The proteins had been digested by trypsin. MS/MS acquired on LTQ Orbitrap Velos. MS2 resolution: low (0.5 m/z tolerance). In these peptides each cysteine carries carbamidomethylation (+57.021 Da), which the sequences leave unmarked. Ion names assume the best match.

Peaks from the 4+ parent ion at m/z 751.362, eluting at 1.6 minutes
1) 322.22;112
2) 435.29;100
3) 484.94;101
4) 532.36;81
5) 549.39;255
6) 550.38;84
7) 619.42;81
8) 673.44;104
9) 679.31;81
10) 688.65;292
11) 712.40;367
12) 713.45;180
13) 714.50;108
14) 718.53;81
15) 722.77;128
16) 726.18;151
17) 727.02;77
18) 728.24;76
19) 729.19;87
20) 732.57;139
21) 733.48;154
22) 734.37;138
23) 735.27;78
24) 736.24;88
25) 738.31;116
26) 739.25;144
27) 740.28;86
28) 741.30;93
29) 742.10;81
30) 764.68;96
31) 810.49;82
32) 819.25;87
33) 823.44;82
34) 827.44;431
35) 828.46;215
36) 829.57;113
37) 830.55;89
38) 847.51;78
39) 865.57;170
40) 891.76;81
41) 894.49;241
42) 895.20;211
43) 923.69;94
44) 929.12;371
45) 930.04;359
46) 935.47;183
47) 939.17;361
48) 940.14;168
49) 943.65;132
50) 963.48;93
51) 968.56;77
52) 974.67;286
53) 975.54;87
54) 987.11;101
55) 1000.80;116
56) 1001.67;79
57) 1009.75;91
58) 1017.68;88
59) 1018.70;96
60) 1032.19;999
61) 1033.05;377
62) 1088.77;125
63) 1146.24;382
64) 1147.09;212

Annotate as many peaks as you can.
322.22: y2 +FR | 435.29: y3 +I | 549.39: y4 +N | 712.40: y5 +Y | 827.44: y6 +D | 865.57: b17++ | 939.17: b18++ +F | 974.67: b19++ +A | 1032.19: b20++ +D | 1088.77: b21++ +L | 1146.24: b22++ +D | 532.36: y4-NH3 | 550.38: y4 iso1 | 828.46: y6 iso1

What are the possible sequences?
- AQEVLATAHEVADHADAFADLDYNIFR - very likely

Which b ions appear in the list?
b17, b18, b19, b20, b21 and b22.

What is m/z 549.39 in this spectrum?
The peak at m/z 549.39 comes from y4, that is, the last 4 residues (NIFR), charge 1+.

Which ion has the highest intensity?
Peak m/z 1032.19 -> b20++: the first 20 residues (AQEVLATAHEVADHADAFAD), charge 2+.

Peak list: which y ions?
y2, y3, y4, y5 and y6.